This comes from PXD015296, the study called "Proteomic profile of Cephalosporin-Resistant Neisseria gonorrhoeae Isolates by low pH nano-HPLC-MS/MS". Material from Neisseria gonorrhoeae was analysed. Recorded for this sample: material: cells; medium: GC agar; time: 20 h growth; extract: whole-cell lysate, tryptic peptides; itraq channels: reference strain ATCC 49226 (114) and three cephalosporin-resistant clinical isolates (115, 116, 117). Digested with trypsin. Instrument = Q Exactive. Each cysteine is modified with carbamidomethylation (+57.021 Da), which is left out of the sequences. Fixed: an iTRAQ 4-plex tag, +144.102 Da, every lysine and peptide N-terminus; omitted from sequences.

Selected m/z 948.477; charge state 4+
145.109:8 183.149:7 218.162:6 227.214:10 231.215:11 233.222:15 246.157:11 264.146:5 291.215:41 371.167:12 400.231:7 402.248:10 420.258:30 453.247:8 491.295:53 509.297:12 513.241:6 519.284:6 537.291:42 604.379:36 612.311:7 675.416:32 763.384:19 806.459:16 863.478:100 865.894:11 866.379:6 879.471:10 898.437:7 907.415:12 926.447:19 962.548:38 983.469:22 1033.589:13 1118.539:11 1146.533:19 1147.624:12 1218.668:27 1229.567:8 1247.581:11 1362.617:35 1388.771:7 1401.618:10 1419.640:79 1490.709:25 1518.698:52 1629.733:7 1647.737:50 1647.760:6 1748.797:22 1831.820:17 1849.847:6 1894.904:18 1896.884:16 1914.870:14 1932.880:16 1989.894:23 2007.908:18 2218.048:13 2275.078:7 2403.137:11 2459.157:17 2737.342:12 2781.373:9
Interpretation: TPGHPEYGYTDGVETTTGPLGQGIANAVGMALAEK
How sure: very high
Not ruled out: none found
Chemical formula: C160[13C]6H260N42[15N]2O55S | Explained intensity: 84% | Backbone bonds with an ion: 29 of 34 | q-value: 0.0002 | Protein match: Transketolase (tkt, A0A1D3I9P0) | Protein's organism: Neisseria gonorrhoeae
Peak labels: 145.109 (tag ion), 218.162 (a1), 246.157 (b1), 291.215 (y1), 400.231 (b3), 402.248 (y2-H2O), 420.258 (y2), 453.247 (int(PLGQG)), 491.295 (y3), 509.297 (a4), 519.284 (b4-H2O), 537.291 (b4), 604.379 (y4), 675.416 (y5), 763.384 (b6), 806.459 (y6), 863.478 (y7), 865.894 (b15-H2O(2+)), 926.447 (b7), 962.548 (y8), 983.469 (b8), 1033.589 (y9), 1118.539 (a9), 1146.533 (b9), 1147.624 (y10), 1218.668 (y11), 1229.567 (b10-H2O), 1247.581 (b10), 1362.617 (b11), 1388.771 (y13), 1401.618 (b12-H2O), 1419.640 (b12), 1490.709 (a13), 1518.698 (b13), 1629.733 (b14-H2O), 1647.737 (b14), 1748.797 (b15), 1831.820 (b16-H2O), 1849.847 (b16), 1932.880 (b17-H2O), 1989.894 (b18-H2O), 2007.908 (b18), 2218.048 (b20), 2275.078 (b21), 2403.137 (b22)